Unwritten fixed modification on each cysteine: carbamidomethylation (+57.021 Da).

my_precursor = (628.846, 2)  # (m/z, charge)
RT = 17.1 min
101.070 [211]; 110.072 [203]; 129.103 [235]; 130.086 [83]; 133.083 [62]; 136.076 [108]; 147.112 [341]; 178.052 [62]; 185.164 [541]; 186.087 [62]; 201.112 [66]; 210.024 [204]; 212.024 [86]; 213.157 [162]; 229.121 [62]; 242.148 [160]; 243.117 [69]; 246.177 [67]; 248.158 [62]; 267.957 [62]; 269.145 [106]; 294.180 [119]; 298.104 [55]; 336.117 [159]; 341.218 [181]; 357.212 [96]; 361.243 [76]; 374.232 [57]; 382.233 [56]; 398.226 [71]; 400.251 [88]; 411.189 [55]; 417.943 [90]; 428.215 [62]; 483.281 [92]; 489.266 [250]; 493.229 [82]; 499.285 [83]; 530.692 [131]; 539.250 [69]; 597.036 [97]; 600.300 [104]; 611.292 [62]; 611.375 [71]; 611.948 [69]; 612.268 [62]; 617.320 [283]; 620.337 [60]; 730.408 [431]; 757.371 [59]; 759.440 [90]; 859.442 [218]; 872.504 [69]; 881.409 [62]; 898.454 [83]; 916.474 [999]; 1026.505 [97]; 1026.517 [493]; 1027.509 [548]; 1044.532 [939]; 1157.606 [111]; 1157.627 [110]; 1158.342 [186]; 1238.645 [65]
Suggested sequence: VLQGELQDQVK, probability 0.99
Elemental formula: C54H93N15O19
Theoretical neutral mass: 1255.6772 Da
Bonds covered: 10 of 10
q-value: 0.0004
Measured neutral mass: 1255.677 Da
Stretches of unproven order: none
Interpreted peaks:
101.070 [211] Q immonium; 110.072 [203] n/a; 129.103 [235] n/a; 130.086 [83] y1-NH3; 133.083 [62] n/a; 136.076 [108] n/a; 147.112 [341] y1; 178.052 [62] n/a; 185.164 [541] a2; 186.087 [62] internal-QG; 201.112 [66] n/a; 210.024 [204] n/a; 212.024 [86] n/a; 213.157 [162] b2; 229.121 [62] n/a; 242.148 [160] internal-LQ; 243.117 [69] n/a; 246.177 [67] y2; 248.158 [62] n/a; 267.957 [62] n/a; 269.145 [106] n/a; 294.180 [119] n/a; 298.104 [55] n/a; 336.117 [159] n/a; 341.218 [181] b3; 357.212 [96] y3-NH3; 361.243 [76] n/a; 374.232 [57] y3; 382.233 [56] n/a; 398.226 [71] n/a; 400.251 [88] n/a; 411.189 [55] n/a; 417.943 [90] n/a; 428.215 [62] internal-LQGE; 483.281 [92] n/a; 489.266 [250] y4; 493.229 [82] n/a; 499.285 [83] n/a; 530.692 [131] n/a; 539.250 [69] n/a; 597.036 [97] n/a; 600.300 [104] y5-NH3; 611.292 [62] n/a; 611.375 [71] n/a; 611.948 [69] n/a; 612.268 [62] n/a; 617.320 [283] y5; 620.337 [60] precursor-NH3²⁺; 730.408 [431] y6; 757.371 [59] n/a; 759.440 [90] n/a; 859.442 [218] y7; 872.504 [69] n/a; 881.409 [62] n/a; 898.454 [83] y8-H2O; 916.474 [999] y8; 1026.505 [97] n/a; 1026.517 [493] y9-H2O; 1027.509 [548] y9-NH3; 1044.532 [939] y9; 1157.606 [111] y10; 1157.627 [110] n/a; 1158.342 [186] n/a; 1238.645 [65] n/a

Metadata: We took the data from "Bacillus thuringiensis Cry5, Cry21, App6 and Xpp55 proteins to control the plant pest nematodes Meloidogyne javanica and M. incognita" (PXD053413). The biological source of the sample is Bacillus thuringiensis. The protease here was trypsin. Spectrometer: TripleTOF 6600.